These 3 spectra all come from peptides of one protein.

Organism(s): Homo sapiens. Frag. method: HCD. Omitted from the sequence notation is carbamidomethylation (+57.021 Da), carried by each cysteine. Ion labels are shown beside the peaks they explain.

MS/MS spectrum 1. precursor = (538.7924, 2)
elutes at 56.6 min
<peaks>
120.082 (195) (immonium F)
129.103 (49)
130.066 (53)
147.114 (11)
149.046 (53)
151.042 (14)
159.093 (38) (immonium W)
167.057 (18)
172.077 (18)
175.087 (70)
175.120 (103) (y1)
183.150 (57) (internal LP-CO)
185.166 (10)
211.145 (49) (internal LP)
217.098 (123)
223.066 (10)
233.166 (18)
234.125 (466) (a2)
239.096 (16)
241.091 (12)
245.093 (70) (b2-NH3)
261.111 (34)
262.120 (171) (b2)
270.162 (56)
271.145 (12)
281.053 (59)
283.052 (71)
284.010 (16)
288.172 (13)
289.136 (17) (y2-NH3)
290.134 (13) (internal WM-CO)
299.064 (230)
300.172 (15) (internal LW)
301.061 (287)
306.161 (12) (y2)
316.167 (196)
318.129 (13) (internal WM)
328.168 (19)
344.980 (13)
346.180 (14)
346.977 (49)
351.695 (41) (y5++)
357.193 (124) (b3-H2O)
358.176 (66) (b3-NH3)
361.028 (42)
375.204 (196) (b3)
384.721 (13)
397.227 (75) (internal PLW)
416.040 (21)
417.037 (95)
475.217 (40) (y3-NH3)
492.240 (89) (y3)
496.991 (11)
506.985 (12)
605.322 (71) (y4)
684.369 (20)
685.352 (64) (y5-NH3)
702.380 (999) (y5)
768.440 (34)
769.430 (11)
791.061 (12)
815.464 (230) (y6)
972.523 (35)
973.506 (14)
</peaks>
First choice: NFLPLWMR - high, 99%

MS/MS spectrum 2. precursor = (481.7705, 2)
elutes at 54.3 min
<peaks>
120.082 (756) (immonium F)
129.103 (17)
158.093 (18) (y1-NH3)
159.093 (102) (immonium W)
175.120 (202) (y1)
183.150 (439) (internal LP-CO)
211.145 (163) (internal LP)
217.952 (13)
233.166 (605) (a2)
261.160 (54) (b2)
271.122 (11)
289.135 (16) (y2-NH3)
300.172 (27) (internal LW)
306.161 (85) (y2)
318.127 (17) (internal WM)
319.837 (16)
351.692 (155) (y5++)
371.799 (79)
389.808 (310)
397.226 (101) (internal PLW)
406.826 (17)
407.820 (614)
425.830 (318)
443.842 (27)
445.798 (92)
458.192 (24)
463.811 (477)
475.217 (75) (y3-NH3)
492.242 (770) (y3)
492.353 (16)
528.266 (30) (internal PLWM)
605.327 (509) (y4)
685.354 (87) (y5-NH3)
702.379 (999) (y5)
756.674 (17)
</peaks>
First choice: FLPLWMR - high, 99%

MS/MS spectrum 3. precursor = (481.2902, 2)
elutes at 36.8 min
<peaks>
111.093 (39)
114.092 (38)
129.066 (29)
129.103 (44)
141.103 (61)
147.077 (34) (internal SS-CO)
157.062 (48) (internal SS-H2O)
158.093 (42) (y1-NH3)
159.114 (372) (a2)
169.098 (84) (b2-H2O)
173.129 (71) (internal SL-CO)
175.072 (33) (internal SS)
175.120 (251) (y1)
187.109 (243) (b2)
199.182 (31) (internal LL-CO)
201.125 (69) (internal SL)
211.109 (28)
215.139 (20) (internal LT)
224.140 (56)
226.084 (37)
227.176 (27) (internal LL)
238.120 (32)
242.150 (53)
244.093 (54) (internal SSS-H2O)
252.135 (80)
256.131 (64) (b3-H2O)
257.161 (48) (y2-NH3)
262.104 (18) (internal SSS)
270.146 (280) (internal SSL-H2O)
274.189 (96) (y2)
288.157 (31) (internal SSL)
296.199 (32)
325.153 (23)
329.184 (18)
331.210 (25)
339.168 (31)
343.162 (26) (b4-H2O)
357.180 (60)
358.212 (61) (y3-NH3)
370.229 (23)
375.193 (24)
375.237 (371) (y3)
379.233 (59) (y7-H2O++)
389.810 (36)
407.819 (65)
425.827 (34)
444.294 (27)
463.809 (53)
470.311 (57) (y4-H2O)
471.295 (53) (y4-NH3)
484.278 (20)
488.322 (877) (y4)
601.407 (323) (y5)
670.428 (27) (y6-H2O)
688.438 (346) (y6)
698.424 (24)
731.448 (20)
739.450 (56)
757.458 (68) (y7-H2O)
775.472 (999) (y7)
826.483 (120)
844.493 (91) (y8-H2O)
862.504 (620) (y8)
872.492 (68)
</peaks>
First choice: VSSSLLTVR - high, 99%

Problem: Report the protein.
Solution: Sodium-dependent phosphate transport protein 2B (SLC34A2, O95436).

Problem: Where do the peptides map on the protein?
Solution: VSSSLLTVR (171-179), NFLPLWMR (591-598), FLPLWMR (592-598).

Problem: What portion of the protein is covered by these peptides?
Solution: They account for 17 of the protein's 690 residues (2%).